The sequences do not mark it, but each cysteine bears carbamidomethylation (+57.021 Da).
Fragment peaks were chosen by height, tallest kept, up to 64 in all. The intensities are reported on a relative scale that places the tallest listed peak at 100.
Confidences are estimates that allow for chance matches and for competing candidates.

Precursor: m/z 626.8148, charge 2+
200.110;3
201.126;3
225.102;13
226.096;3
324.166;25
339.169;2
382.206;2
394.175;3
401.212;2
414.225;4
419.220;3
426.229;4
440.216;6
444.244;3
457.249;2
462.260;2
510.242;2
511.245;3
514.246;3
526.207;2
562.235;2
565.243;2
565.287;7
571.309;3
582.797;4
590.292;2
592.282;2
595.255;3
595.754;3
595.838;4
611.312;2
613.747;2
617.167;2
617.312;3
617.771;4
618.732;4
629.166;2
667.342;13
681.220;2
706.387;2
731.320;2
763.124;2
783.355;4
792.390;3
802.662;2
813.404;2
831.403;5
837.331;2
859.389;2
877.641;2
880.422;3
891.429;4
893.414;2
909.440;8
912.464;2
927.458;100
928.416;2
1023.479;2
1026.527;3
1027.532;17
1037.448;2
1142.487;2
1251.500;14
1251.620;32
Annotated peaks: [(927.458, "y9"), (667.342, "y7"), (909.440, "y9-H2O"), (891.429, "b8"), (419.220, "y5"), (201.126, "a2"), (401.212, "y5-H2O")]
What it could be: {"EVPPYTFGGGTK": 0.90}
Formula: C58H85N13O18; Precursor mass error: +1.2 ppm; Measured neutral mass: 1251.615 Da

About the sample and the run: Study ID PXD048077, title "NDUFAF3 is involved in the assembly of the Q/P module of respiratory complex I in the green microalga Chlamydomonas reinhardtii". Organism: Chlamydomonas reinhardtii. Experimental condition: material: purified mitochondria; extract: immunoprecipitation eluate. The protease here was trypsin. Recorded on Q Exactive.